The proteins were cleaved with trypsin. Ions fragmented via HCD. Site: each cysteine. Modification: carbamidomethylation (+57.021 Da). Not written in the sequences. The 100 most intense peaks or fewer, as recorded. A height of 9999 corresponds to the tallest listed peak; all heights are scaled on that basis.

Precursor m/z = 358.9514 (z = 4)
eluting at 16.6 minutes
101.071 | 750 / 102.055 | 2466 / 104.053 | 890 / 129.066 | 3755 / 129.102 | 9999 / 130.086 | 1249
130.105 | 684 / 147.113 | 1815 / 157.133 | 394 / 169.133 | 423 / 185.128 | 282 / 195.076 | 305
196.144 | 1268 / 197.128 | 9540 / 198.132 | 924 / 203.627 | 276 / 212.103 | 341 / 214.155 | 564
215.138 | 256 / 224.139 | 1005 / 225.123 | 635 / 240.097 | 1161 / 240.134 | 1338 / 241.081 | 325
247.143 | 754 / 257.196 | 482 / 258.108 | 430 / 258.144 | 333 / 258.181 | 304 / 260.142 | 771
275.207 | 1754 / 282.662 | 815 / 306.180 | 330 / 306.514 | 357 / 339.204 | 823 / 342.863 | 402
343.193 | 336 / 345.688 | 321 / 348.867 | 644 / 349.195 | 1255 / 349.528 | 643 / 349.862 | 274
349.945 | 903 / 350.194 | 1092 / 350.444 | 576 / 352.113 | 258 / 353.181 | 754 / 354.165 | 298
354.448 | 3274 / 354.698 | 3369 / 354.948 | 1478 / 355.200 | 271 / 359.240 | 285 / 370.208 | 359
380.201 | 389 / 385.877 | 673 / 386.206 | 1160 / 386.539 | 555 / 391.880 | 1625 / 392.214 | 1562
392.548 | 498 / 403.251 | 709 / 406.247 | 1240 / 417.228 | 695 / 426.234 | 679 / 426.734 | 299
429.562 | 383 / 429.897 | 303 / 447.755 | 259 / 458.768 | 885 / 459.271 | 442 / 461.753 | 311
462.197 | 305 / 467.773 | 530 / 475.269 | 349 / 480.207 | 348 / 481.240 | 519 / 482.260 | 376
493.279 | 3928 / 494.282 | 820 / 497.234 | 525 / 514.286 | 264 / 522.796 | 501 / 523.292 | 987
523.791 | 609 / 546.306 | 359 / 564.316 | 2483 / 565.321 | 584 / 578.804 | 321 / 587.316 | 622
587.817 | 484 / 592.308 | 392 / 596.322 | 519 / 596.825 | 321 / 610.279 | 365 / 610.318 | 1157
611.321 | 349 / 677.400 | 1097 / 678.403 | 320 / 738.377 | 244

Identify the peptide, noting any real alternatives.
QIEQEKLASMKK [0.99]

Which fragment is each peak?
101.071 = a1; 102.055 = Imm-E; 104.053 = Imm-M; 129.102 = y1-H2O; 130.086 = y1-NH3; 130.105 = y1-H2O 13C; 147.113 = y1; 157.133 = int(LA-CO); 185.128 = int(LA); 203.627 = y3 2+; 214.155 = a2; 224.139 = b2-H2O; 225.123 = b2-NH3; 240.097 = int(EQ-H2O); 240.134 = int(EK-H2O); 247.143 = y4 2+; 257.196 = y2-H2O; 258.108 = int(EQ); 258.144 = int(EK); 258.181 = y2-NH3; 260.142 = int(MK); 275.207 = y2; 282.662 = y5 2+; 339.204 = y6 2+; 343.193 = a3; 353.181 = b3-H2O; 354.165 = b3-NH3; 354.448 = precursor-H2O 4+; 354.698 = precursor-H2O 4+ 13C; 354.948 = precursor-H2O 4+ 13C2; 355.200 = precursor-H2O 4+ 13C3; 386.206 = int(QEK); 403.251 = y7 2+; 406.247 = y3; 426.234 = b7-H2O 2+; 426.734 = b7-H2O 2+ 13C; 429.562 = b11 3+; 429.897 = b11 3+ 13C; 458.768 = y8-H2O 2+; 459.271 = y8-H2O 2+ 13C; 461.753 = b8-H2O 2+; 467.773 = y8 2+; 475.269 = y4-H2O; 481.240 = b4-H2O; 493.279 = y4; 494.282 = y4 13C; 522.796 = y9-H2O 2+; 523.292 = y9-NH3 2+; 523.791 = y9-NH3 2+ 13C; 546.306 = y5-H2O; 564.316 = y5; 565.321 = y5 13C; 587.316 = y10-H2O 2+; 587.817 = y10-H2O 2+ 13C; 596.322 = y10 2+; 596.825 = y10 2+ 13C; 610.279 = b5-H2O; 677.400 = y6; 678.403 = y6 13C; 738.377 = b6-H2O